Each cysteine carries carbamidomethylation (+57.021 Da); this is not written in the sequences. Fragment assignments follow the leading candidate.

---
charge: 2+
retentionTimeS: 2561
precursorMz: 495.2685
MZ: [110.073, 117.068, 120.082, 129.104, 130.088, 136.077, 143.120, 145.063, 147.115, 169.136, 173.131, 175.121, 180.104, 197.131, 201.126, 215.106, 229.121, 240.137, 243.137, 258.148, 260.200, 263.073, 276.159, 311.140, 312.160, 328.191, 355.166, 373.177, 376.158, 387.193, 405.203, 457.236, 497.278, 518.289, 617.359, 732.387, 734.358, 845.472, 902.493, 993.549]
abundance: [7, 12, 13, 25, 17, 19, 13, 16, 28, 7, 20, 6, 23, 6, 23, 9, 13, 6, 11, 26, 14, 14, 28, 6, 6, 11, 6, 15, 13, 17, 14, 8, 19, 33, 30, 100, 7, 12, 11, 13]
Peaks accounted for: 117.068 a2, 129.104 y1-18, 130.088 y1-17, 145.063 b2, 147.115 y1, 201.126 int ID-28, 215.106 int DV, 229.121 int ID, 240.137 b3-18, 243.137 int LE, 258.148 b3, 276.159 y2, 328.191 int IDV, 355.166 b4-18, 373.177 b4, 387.193 y3-18, 405.203 y3, 457.236 int DVLE, 518.289 y4, 617.359 y5, 732.387 y6, 845.472 y7, 902.493 y8
Sequence: SGIDVLEEK
Probability correct: 99%
Modified residues: none | Theoretical neutral mass: 988.5077 Da | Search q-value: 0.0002 | Protein's organism: Carnobacterium maltaromaticum

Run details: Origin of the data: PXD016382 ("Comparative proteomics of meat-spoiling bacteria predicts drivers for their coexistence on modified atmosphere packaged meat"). Digestion protease: trypsin. Instrument = Q Exactive HF-X; fragmentation = HCD.